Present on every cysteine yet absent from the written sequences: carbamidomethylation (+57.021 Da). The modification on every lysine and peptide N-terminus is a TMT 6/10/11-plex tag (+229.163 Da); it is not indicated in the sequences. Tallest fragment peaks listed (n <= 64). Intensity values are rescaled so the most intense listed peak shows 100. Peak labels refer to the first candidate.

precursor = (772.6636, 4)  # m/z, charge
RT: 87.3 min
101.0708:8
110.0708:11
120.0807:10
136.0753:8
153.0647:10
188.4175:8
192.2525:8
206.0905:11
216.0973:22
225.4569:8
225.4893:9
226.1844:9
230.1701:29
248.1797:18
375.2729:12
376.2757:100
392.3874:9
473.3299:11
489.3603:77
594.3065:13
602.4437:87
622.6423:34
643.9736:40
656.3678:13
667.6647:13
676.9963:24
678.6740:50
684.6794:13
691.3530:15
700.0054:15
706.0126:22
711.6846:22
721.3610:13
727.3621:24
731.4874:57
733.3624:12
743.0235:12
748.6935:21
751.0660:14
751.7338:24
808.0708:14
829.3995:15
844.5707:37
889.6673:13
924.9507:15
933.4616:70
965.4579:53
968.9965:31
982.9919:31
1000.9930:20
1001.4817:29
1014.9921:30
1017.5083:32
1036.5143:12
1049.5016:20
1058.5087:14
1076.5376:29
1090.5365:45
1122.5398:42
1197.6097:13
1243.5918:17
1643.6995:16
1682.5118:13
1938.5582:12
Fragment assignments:
  376.2757 y1
  602.4437 y3
  489.3603 y2
  731.4874 y4
  965.4579 b16++
  1122.5398 b19++
  643.9736 b16+++
  844.5707 y5
  1014.9921 b17++
  230.1701 cleaved tag
  676.9963 b17+++
  706.0126 b18+++
  216.0973 internal SQ
  748.6935 b19+++
  1049.5016 b18-H2O++
  1243.5918 b21++
  829.3995 b21+++
  1058.5087 b18++
  101.0708 imm. Q
Rank 1: M[Oxidation]RPGEERPLEGGACSGVSQLELLK, probability 90%
Formula: C125[13C]8H225N35[15N]2O42S2
Calculated monoisotopic mass: 3086.6258 Da
Error: -0.2 ppm
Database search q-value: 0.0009
Taxon: Felis catus
Measured neutral mass: 3086.625 Da

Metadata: Sample origin: Felis catus. Recorded for this sample: material: kidney medulla. Enzymatic digestion was performed using trypsin. The instrument used was Orbitrap Fusion Lumos.